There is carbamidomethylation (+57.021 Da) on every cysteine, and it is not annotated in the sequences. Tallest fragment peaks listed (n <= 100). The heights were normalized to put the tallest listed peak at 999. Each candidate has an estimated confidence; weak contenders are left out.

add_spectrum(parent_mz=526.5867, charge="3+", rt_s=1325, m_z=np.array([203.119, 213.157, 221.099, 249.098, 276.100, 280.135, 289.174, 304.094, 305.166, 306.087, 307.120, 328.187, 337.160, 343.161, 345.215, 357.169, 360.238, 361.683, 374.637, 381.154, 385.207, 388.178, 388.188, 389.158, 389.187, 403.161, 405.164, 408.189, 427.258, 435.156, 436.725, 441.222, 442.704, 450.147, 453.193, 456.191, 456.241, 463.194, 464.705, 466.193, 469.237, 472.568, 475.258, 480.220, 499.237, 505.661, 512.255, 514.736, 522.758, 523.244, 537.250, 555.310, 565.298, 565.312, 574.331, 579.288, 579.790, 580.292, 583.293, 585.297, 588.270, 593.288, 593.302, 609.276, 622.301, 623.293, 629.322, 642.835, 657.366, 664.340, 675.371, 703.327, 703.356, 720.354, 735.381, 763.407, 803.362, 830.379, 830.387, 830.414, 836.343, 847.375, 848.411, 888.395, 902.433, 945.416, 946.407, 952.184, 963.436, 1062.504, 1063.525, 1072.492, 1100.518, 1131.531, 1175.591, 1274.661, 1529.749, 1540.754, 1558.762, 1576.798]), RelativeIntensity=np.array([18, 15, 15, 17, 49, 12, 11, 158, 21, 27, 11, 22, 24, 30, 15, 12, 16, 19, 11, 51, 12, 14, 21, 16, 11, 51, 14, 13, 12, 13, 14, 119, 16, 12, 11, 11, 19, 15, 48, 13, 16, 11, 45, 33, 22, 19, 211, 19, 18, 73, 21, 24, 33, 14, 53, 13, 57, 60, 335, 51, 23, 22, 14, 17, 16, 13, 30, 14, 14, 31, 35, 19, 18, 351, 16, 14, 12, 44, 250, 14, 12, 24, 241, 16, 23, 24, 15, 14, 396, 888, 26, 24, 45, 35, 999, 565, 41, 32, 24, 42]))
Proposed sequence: DGMVIVDQHAAHER
Posterior probability: 99%
Modifications: none | Molecular formula: C65H104N22O22S | Precursor mass error: -2.1 ppm | Intensity explained: 74% | Bond coverage: 10 of 13 | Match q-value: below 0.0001 | Neutral mass: 1576.738 Da | Residues whose order the peaks leave open: D1-G2, H12-R14
Assigned peaks: a3 at 276.100, b3 at 304.094, internal IVD at 328.187, internal QHA at 337.160, internal VDQ at 343.161, internal DQH at 381.154, b4 at 403.161, y3 at 441.222, internal IVDQ at 456.241, y12³⁺ at 469.237, internal VDQH at 480.220, y4 at 512.255, y9-H2O²⁺ at 522.758, y9-NH3²⁺ at 523.244, y10-H2O²⁺ at 579.288, y10-NH3²⁺ at 579.790, y10-NH3²⁺ iso1 at 580.292, y5 at 583.293, y11-NH3²⁺ at 629.322, y6-NH3 at 703.327, y12²⁺ at 703.356, y6 at 720.354, y7-H2O at 830.414, y7 at 848.411, y8-H2O at 945.416, y8-NH3 at 946.407, y8 at 963.436, y9 at 1062.504, y10 at 1175.591, y11 at 1274.661

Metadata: Species: Caulobacter vibrioides NA1000. The sample: strain: NA1000; material: whole cells. The peptides come from proteins digested with trypsin. Acquired on timsTOF Pro.